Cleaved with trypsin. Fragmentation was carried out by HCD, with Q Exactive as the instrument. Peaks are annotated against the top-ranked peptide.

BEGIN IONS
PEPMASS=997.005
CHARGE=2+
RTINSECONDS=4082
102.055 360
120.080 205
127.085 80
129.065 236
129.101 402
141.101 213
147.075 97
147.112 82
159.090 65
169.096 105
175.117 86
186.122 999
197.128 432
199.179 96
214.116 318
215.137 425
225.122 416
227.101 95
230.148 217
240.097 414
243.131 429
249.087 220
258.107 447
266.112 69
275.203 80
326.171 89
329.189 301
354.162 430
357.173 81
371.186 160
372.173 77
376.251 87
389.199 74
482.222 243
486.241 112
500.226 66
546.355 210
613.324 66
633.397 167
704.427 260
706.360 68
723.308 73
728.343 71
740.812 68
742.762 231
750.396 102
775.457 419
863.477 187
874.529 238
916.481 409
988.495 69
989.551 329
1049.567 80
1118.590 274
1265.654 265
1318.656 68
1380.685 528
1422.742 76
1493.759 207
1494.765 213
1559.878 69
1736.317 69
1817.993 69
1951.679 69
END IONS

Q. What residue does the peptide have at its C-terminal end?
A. Lysine [K].

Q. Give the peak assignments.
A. y1 at 147.112 | y2 at 275.203 | y3 at 376.251 | y5 at 546.355 | y6 at 633.397 | y7 at 704.427 | y8 at 775.457 | y9 at 874.529 | y10 at 989.551 | y11 at 1118.590 | y12 at 1265.654 | y13 at 1380.685 | y14 at 1493.759 | b2 at 243.131 | b3 at 372.173 | b4 at 500.226 | b6 at 728.343 | y1-H2O at 129.101 | b2-H2O at 225.122 | b3-H2O at 354.162 | b4-H2O at 482.222 | a1 at 102.055 | a2 at 215.137 | prec-NH3++ at 988.495 | int(TK) at 230.148 | int(EQ-H2O) at 240.097 | int(EQ) at 258.107 | int(QID) at 357.173 | int(LEQ) at 371.186 | imm(F) at 120.080 | y14 iso1 at 1494.765

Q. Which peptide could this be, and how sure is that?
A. {"ELEQIDFEDVAASGLTKK": "99%"}

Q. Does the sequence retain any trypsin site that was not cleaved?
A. 1 missed: after K17.

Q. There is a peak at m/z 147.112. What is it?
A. The peak at m/z 147.112 belongs to y1, i.e. the last residue (K), charge 1+.